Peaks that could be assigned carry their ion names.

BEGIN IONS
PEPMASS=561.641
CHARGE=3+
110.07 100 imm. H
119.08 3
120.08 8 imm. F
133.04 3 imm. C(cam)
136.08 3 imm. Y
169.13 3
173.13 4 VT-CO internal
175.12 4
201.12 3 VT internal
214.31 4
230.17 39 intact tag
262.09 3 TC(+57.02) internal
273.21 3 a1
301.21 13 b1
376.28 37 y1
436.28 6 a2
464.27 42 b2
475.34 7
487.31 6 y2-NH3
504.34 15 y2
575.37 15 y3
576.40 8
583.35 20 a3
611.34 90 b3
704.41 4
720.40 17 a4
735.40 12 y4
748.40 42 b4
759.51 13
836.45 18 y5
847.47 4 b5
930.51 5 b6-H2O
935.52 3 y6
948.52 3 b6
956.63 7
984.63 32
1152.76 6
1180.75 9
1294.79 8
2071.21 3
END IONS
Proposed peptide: (+229.16)-AYFHVTC(+57.02)AQK(+229.16), 99%
Molecular formula: C71[13C]8H121N17[15N]2O19S | Calculated monoisotopic mass: 1681.9016 Da | Explained intensity: 82% | Bonds covered: 9 of 9 | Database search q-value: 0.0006 | Protein: PHD finger protein 14 (PHF14, O94880) | Organism: Homo sapiens

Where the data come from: The biological source of the sample is Homo sapiens. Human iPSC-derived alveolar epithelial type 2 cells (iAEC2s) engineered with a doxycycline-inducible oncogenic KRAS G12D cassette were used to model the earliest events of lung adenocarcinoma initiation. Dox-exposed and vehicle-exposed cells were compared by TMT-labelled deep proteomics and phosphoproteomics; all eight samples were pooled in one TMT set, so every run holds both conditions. Experimental condition: strain: iPSC line with NKX2-1 GFP and SFTPC tdTomato reporters; material: iPSC-derived alveolar epithelial type 2 cells; genotype: doxycycline-inducible KRAS G12D in AAVS1; extract: whole proteome; tmt mix: doxycycline vs vehicle. Digestion was done with trypsin. The data come from Q Exactive HF-X. These are deconvoluted peaks, so an ion of higher charge, the precursor included, can appear at its 1+ m/z.